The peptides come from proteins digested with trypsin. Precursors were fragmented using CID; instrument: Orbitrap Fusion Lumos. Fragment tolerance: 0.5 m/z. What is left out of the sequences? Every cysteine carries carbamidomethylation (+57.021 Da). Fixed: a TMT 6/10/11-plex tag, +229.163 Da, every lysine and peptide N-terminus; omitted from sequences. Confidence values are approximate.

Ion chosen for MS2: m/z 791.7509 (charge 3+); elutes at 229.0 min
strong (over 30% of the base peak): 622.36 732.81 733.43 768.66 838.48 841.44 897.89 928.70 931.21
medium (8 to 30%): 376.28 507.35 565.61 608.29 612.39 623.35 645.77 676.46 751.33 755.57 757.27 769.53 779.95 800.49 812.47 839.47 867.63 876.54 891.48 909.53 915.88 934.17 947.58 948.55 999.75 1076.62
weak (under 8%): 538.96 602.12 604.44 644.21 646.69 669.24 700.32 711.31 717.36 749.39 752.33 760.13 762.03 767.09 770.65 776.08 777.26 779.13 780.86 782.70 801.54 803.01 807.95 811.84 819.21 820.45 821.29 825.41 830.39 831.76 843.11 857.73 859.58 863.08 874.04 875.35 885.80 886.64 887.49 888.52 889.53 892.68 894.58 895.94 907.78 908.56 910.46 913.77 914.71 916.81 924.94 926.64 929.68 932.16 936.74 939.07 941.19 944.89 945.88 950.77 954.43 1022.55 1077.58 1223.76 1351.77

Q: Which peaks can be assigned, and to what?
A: 376.28 (y1), 507.35 (y2), 612.39 (b8++), 622.36 (y3), 623.35 (y3 iso1), 676.46 (b9++), 732.81 (b10++), 751.33 (y4), 752.33 (y4 iso1), 768.66 (b11++), 800.49 (b5), 801.54 (b5 iso1), 820.45 (y5-H2O), 821.29 (y5-H2O iso1), 838.48 (y5), 839.47 (y5 iso1), 867.63 (b13-H2O++), 876.54 (b13++), 891.48 (y6-H2O), 892.68 (y6-H2O iso1), 909.53 (y6), 910.46 (y6 iso1), 934.17 (b14++), 947.58 (b6), 999.75 (b15++), 1022.55 (y7), 1076.62 (b7), 1077.58 (b7 iso1), 1223.76 (b8), 1351.77 (b9)

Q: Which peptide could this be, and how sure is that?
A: ELTQVFEFQLASEDMK
Match confidence: very high

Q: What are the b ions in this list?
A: b5, b6, b7, b8, b9, b10, b11, b13, b14 and b15.

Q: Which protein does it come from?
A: 3-alpha-hydroxysteroid dehydrogenase (Akr1c9, P23457), residues 279 to 294.

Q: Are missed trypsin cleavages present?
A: No.